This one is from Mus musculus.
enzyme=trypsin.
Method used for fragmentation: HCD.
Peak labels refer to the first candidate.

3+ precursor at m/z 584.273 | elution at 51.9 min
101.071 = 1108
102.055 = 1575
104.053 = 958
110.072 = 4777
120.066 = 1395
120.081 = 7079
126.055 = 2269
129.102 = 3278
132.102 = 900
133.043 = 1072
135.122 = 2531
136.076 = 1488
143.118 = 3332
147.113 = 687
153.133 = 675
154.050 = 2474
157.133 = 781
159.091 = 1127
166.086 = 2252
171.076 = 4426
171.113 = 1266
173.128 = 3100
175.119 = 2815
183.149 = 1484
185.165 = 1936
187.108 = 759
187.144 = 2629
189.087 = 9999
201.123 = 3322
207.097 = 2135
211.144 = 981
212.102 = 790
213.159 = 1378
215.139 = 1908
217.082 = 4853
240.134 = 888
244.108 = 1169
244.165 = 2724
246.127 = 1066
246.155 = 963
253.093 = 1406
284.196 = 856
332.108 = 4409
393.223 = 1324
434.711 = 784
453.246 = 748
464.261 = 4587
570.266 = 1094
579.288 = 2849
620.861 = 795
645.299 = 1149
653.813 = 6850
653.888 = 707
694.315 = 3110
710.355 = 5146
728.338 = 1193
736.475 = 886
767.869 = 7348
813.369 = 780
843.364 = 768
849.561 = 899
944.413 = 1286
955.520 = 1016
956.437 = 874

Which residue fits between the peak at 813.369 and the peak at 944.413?
The interval measures 131.044 and matches methionine (M), residue mass 131.040.

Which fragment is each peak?
a2 189.087 | y13++ 767.869 | imm F 120.081 | y11++ 653.813 | y12++ 710.355 | b2 217.082 | y4 464.261 | b3 332.108 | y6 694.315 | y5 579.288 | y1 175.119 | imm E 102.055 | internal LP-CO 183.149 | y3 393.223 | b8 944.413 | internal PRDMID 728.338 | y11-NH3++ 645.299 | internal LP 211.144 | y2 246.155 | imm M 104.053 | b7 813.369

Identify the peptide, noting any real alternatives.
1. SEDLPRDMIDDAFAR, probability 0.99

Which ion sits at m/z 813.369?
m/z 813.369 is assigned as b7, that is, the first 7 residues (SEDLPRD), charge 1+.